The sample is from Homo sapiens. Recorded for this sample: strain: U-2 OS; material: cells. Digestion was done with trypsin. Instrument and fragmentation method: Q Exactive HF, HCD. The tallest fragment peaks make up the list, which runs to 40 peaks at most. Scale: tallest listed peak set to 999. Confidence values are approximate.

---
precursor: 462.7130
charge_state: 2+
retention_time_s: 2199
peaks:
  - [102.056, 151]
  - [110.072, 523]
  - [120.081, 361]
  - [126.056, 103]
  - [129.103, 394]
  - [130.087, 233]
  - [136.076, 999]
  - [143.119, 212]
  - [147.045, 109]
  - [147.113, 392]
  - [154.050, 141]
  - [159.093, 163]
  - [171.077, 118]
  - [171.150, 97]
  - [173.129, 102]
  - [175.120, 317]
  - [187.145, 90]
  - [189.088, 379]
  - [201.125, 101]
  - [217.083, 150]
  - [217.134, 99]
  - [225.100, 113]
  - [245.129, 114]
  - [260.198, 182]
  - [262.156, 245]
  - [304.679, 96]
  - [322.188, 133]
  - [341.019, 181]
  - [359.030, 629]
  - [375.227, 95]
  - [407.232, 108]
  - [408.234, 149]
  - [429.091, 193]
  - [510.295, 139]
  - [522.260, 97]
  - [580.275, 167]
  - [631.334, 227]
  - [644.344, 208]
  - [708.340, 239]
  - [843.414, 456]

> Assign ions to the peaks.
- 147.113: y1
- 260.198: y2
- 375.227: y3
- 522.260: y4
- 708.340: y5
- 217.083: b2
- 129.103: y1-H2O
- 130.087: y1-NH3
- 644.344: y5-CH4SO
- 189.088: a2
- 102.056: E immonium
- 159.093: W immonium

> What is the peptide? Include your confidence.
SEWM(+15.99)DLK
Confidence: 0.99

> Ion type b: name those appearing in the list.
b2.

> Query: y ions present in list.
y1, y2, y3, y4 and y5.